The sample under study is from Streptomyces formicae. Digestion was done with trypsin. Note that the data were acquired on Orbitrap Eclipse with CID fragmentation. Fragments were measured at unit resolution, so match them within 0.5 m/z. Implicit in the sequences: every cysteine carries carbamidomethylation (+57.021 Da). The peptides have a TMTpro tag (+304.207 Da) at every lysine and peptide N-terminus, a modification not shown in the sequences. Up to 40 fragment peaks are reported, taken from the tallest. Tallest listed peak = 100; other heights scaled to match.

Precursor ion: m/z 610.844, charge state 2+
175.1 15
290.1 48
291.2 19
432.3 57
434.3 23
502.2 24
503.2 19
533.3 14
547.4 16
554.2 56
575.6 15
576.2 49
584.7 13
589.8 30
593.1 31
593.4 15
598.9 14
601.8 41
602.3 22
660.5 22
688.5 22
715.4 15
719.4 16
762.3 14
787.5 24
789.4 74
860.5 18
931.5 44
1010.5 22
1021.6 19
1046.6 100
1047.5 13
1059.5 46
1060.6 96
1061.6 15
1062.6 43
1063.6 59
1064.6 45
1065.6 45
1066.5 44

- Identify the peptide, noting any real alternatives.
  ELLEAADR
Confidence in the match: 0.99

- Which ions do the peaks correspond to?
  y1	175.1
y2	290.1
y4	432.3
b1	434.3
b2	547.4
precursor-18(2+)	601.8
b3	660.5
y7	787.5
b4	789.4
b5	860.5
b6	931.5
b7	1046.6
b7 isotope	1047.5